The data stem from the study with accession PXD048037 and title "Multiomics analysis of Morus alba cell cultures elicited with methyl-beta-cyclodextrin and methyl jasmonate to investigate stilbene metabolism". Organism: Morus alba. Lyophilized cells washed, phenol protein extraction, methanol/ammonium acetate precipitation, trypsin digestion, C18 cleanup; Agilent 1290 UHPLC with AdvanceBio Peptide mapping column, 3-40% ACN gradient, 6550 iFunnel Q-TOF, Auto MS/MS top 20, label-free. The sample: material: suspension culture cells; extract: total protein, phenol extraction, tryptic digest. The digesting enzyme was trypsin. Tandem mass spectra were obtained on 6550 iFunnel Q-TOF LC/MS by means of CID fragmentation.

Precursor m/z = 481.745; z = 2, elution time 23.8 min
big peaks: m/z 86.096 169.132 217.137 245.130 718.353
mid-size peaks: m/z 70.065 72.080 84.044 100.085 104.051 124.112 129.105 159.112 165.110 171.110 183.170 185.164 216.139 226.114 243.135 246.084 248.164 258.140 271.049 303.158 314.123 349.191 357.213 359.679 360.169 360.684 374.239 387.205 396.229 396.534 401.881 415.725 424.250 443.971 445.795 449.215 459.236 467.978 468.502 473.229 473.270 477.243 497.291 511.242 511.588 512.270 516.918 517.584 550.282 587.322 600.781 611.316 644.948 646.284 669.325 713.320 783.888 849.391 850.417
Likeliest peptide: LMMNPQTK (near certain)
Mods: none
Formula: C40H71N11O12S2
Monoisotopic mass: 961.4725 Da
Backbone bonds with an ion: 5 of 7
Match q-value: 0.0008
Protein match: Heterogeneous nuclear ribonucleoprotein Q (L484_008031, W9QJ30)
Protein positions: 241-248
Measured neutral mass: 961.475 Da
Order not shown by the fragments: P5-Q6, T7-K8
Assignments: 70.065 = P immonium, 84.044 = Q-NH3 immonium, 86.096 = L/I immonium, 104.051 = M immonium, 217.137 = a2, 245.130 = b2, 248.164 = y2, 359.679 = y6²⁺, 473.229 = prec-NH3²⁺, 473.270 = y4, 587.322 = y5, 718.353 = y6, 849.391 = y7